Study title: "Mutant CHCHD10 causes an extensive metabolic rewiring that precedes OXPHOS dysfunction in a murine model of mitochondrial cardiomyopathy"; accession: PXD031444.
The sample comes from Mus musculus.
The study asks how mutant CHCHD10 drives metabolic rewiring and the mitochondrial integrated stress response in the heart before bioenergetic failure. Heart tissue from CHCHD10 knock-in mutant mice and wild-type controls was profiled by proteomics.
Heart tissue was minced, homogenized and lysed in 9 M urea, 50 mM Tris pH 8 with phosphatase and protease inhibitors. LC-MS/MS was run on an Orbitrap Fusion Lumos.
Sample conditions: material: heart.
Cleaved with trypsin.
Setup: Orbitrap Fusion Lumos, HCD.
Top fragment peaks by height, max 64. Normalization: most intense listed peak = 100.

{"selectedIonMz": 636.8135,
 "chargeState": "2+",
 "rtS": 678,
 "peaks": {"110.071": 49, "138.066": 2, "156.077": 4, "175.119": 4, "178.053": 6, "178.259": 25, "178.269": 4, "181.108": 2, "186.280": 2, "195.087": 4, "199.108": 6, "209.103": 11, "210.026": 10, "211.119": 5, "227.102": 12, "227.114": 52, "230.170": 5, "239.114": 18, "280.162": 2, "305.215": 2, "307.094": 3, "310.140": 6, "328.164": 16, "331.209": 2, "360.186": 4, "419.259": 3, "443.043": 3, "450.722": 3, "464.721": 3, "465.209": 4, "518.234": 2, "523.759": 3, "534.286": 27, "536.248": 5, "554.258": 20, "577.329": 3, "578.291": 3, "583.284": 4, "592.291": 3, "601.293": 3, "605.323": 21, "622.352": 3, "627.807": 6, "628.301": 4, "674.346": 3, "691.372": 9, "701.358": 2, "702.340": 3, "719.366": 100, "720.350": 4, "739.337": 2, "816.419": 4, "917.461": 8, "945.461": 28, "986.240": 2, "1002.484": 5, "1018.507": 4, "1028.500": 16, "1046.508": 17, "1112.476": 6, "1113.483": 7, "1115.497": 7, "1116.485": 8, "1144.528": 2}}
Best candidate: (+304.21)-NDANPETHA (prob. 0.99)
Precursor error: +4.5 ppm; Share of listed intensity explained: 75%; Bond coverage: 8 of 8; Protein's organism: Mus musculus; Order taken from the database: none
Annotated peaks:
y2: 227.114
y3: 328.164
y5: 554.258
y7: 739.337
b1: 419.259
b2: 534.286
b3: 605.323
b4: 719.366
b5: 816.419
b6: 945.461
b7: 1046.508
b8(2+): 592.291
y2-H2O: 209.103
y5-H2O: 536.248
b4-H2O: 701.358
b4-NH3: 702.340
b7-H2O: 1028.500
b8-H2O(2+): 583.284
a3: 577.329
a4: 691.372
a6: 917.461
parent-H2O(2+): 627.807
parent-NH3(2+): 628.301
int(PE-CO): 199.108
int(TH-CO): 211.119
int(PE): 227.102
int(TH): 239.114
int(PETH): 465.209
imm H: 110.071
intact tag: 305.215